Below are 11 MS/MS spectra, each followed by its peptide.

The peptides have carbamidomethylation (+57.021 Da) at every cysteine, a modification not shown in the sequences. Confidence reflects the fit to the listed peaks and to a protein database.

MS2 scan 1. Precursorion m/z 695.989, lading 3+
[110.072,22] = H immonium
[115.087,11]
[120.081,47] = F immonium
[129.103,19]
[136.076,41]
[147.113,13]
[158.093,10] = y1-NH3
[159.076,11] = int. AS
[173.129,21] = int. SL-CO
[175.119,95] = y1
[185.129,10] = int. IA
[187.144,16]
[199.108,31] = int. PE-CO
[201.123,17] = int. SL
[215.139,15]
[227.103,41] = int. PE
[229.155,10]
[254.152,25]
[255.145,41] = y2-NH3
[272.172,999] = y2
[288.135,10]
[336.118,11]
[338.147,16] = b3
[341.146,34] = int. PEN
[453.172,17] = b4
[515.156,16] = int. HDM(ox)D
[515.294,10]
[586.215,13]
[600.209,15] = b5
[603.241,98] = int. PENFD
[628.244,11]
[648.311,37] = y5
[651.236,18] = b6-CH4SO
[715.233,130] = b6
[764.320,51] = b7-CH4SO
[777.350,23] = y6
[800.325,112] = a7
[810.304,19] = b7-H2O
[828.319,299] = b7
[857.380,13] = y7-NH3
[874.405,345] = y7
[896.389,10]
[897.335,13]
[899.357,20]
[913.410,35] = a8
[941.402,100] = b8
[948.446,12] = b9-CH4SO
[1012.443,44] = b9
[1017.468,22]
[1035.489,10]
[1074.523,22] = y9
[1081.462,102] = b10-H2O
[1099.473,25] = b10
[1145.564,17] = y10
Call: AEHDM(ox)DLIASLPENFDPR
ID confidence: 0.99
Next best: -
Mods: oxidation on M5

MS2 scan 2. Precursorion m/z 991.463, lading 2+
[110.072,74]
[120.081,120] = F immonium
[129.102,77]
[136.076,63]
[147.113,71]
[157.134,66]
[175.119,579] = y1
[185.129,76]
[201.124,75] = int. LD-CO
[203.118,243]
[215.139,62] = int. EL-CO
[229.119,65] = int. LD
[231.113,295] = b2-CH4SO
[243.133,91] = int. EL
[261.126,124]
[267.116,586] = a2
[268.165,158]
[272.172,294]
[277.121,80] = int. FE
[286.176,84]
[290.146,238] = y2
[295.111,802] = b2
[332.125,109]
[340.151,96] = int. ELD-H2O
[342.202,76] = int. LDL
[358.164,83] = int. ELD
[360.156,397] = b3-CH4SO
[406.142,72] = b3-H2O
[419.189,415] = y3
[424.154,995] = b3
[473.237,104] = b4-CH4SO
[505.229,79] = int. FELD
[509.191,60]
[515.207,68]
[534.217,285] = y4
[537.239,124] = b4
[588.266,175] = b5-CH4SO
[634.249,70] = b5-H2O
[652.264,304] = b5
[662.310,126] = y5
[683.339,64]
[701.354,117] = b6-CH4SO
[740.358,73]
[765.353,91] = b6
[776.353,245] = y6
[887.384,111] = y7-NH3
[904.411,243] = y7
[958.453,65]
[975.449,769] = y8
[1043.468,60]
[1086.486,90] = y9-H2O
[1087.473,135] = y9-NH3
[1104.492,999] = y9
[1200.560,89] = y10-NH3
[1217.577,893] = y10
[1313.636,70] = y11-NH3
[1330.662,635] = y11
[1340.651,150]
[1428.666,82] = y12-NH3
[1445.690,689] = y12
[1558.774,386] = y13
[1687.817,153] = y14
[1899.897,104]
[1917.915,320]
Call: M(ox)FELDLLEAQNKDEDR
ID confidence: 0.99
Next best: -
Mods: oxidation on M1

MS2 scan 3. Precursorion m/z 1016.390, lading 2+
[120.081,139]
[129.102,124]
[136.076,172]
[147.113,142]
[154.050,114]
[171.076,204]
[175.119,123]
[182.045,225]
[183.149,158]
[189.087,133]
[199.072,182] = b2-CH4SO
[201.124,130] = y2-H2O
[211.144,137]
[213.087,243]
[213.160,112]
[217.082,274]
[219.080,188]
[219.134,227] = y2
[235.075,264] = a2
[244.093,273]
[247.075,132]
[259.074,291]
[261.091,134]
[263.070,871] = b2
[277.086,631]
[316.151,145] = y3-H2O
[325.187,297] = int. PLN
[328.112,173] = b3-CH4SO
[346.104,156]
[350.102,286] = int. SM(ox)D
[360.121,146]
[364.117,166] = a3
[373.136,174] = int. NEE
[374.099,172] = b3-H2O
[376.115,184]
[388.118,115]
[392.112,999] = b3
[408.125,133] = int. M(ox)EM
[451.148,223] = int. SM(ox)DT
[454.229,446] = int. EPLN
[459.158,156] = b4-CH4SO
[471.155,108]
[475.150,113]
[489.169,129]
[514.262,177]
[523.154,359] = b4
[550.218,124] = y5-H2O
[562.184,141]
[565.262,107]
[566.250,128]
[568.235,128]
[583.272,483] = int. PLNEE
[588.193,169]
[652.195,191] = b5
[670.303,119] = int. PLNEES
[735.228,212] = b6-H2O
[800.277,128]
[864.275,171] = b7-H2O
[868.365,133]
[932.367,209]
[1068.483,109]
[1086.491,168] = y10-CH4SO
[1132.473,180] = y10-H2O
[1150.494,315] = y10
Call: DM(ox)EMETEPLNEESM(ox)DTV
ID confidence: 0.85
Next best: other (confidence 0.15)
Mods: oxidation on M2 and oxidation on M14; Protein: Nuclear valosin-containing protein-like (LOC118267430, A0A2H1WAY0); Species: Spodoptera frugiperda

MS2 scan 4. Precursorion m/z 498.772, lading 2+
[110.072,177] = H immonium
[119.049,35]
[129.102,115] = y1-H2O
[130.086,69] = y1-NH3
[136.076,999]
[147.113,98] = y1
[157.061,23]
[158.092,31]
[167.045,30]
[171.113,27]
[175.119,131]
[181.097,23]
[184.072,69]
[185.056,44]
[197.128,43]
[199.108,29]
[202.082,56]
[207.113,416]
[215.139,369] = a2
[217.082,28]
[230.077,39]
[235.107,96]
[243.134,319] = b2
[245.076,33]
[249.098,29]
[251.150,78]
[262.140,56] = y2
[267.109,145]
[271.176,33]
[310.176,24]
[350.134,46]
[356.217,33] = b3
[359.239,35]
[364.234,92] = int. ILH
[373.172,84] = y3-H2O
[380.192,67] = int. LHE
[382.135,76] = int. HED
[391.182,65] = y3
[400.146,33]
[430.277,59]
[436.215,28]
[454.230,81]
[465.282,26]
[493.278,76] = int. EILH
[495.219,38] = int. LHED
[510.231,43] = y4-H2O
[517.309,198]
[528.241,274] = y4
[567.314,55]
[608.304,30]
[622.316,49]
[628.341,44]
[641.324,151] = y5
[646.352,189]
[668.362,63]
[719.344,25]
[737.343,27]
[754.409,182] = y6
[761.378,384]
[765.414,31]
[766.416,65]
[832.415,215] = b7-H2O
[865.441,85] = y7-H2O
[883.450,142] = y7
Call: IEILHEDK
ID confidence: 0.99
Next best: -
Mods: none; Protein: 26S proteasome non-ATPase regulatory subunit 1 (LOC118267453, A0A2H1W0Q6); Species: Spodoptera frugiperda

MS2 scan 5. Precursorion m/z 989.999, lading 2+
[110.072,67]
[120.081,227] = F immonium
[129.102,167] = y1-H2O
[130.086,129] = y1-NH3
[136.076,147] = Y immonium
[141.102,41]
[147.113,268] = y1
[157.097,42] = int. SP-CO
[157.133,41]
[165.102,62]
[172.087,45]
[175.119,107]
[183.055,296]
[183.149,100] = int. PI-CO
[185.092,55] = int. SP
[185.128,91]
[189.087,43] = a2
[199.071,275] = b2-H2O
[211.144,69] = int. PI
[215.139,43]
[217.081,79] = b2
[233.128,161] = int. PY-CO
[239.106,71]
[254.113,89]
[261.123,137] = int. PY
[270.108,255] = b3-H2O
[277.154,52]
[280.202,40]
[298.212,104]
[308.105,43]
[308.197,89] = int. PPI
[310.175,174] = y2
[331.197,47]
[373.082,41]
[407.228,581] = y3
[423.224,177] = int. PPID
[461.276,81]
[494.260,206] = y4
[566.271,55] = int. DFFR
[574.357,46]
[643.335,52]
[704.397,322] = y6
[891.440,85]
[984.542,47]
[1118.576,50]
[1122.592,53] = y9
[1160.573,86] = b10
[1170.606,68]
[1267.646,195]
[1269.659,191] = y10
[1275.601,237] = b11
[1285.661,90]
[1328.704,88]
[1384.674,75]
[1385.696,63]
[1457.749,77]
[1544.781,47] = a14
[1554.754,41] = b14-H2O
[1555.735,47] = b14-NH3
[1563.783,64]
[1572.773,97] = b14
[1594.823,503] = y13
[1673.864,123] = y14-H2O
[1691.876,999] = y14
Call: DTAPPIDFFRDPLSPYK
ID confidence: 0.99
Next best: -
Mods: none; Protein: Solute carrier family 12 member 9 (LOC118280571, A0A9R0DXR0); Species: Spodoptera frugiperda

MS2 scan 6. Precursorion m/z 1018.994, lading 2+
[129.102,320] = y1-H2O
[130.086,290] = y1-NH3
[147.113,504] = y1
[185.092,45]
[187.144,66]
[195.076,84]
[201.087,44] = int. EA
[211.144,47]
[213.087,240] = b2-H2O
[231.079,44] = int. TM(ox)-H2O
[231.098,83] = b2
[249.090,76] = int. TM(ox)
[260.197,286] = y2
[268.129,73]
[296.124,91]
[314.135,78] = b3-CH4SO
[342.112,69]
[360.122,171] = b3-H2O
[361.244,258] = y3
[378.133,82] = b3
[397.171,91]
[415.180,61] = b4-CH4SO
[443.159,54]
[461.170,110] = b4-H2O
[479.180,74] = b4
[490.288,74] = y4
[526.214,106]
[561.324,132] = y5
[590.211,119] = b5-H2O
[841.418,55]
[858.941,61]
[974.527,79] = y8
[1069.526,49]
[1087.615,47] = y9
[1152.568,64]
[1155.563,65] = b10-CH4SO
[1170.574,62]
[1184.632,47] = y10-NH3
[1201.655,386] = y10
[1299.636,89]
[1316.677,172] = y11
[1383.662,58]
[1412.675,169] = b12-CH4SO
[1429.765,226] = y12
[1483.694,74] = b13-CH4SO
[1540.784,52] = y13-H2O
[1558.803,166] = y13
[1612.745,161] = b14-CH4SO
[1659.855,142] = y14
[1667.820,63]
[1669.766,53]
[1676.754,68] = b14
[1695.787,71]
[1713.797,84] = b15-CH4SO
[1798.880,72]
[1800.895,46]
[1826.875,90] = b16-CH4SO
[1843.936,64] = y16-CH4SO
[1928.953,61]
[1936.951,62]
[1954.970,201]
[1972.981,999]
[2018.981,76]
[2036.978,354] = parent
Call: (ac)-STM(ox)TELDNLRQEAETLK
ID confidence: 0.99
Next best: -
Mods: acetylation on the N-terminus and oxidation on M3; Protein: Guanine nucleotide-binding protein subunit beta-1 (LOC118281899, A0A2H1WJ95); Species: Spodoptera frugiperda

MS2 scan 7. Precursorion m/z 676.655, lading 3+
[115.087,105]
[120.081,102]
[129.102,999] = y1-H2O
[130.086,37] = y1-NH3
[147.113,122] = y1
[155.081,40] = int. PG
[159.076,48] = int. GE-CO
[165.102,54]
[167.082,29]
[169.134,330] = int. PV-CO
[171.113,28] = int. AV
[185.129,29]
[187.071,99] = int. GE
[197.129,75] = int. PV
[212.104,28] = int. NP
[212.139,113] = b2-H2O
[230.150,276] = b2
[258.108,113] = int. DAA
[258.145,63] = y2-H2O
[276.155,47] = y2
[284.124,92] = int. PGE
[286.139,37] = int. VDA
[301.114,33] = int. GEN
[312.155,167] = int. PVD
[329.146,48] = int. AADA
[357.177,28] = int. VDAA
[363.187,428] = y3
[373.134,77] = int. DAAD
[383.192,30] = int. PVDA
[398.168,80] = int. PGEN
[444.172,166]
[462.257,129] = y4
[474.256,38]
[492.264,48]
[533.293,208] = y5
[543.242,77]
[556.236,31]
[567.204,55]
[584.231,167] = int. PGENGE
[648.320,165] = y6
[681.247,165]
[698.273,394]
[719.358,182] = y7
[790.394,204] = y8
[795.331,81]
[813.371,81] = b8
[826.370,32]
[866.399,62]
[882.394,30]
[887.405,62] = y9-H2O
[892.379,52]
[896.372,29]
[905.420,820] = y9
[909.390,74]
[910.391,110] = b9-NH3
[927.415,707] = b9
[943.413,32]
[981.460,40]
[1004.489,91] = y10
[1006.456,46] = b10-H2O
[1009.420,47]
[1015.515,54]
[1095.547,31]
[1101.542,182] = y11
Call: TKPGENGENPVDAADAVSEK
ID confidence: 0.99
Next best: -
Mods: none

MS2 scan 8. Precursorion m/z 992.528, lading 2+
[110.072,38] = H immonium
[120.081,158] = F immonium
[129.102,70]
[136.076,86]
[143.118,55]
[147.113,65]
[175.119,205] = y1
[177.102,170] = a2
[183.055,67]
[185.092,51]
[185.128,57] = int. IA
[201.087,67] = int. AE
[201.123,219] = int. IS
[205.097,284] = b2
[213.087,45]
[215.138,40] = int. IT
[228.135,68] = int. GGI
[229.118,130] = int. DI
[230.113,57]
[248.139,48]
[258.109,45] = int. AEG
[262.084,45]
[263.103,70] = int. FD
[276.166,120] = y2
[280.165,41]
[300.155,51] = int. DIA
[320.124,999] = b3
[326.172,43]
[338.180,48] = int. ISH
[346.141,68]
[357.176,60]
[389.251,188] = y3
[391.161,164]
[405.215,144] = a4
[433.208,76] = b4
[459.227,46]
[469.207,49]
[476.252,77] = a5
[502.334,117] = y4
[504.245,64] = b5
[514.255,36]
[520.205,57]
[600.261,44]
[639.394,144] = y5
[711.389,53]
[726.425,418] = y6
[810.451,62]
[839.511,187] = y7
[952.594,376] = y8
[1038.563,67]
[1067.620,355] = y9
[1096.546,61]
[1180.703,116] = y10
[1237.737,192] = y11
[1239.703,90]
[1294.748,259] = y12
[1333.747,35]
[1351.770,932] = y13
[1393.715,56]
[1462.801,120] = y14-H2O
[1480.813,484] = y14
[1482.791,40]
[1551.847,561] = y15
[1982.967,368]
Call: GFDIAEGGGIDLISHIITR
ID confidence: 0.99
Next best: -
Mods: none

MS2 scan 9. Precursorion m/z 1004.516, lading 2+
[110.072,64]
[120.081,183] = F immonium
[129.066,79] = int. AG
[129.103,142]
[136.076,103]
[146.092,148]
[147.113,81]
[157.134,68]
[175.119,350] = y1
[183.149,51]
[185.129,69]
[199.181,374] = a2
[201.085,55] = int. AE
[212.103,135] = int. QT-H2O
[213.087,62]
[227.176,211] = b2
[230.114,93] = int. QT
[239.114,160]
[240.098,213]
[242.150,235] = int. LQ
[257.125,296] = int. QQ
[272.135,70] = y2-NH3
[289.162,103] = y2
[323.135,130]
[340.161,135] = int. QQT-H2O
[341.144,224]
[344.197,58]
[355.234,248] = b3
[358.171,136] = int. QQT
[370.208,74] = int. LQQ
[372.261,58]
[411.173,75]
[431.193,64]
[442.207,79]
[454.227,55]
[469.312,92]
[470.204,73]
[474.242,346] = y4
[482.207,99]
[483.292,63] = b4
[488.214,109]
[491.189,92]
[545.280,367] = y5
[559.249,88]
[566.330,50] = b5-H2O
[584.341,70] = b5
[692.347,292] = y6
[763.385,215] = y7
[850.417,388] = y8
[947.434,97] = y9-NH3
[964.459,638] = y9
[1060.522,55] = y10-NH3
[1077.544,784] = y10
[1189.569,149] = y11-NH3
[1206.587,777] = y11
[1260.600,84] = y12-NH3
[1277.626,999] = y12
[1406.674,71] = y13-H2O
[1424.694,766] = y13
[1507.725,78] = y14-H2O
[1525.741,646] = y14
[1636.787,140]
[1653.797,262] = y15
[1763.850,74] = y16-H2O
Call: LLQQTFAELNSAFAGQNR
ID confidence: 0.99
Next best: -
Mods: none

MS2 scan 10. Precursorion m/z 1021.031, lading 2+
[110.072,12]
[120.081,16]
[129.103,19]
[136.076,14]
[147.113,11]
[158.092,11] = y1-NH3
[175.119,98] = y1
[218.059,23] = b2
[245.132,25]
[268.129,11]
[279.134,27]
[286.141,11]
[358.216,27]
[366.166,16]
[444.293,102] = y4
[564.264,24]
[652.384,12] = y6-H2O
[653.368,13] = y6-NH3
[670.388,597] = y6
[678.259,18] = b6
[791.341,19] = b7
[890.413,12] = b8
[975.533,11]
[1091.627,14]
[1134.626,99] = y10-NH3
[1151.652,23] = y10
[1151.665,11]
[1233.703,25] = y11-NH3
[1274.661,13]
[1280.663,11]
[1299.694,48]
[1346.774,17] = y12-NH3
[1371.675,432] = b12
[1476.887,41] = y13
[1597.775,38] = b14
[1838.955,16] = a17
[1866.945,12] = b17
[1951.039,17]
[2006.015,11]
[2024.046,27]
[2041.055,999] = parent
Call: GCMSELLVPLRDPELGVR
ID confidence: 0.90
Next best: -
Mods: only the fixed ones

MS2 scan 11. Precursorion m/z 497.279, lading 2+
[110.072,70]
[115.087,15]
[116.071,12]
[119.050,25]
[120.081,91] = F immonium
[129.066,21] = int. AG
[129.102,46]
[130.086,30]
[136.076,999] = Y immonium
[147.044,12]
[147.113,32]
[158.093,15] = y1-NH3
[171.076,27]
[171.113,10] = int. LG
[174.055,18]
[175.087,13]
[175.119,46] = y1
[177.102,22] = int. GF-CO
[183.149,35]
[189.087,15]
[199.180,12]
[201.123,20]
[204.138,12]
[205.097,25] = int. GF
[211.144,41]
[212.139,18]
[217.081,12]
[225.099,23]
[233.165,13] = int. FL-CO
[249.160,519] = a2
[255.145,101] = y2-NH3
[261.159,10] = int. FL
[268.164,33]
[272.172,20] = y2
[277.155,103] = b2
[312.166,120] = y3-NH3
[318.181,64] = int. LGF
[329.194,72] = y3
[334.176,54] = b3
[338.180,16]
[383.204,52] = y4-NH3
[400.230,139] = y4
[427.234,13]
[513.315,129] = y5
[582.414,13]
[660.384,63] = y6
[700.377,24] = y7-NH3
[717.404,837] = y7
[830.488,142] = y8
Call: YLGFLAGPR
ID confidence: 0.99
Next best: -
Mods: none

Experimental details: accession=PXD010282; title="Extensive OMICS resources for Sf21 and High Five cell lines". The study's record names Spodoptera frugiperda and Trichoplusia ni. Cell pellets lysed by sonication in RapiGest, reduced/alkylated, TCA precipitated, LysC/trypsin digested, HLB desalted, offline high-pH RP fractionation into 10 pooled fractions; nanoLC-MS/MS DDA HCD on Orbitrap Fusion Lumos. For digestion, trypsin was used. Multiply charged fragments may be listed at their singly charged m/z, since the data were charge-deconvoluted.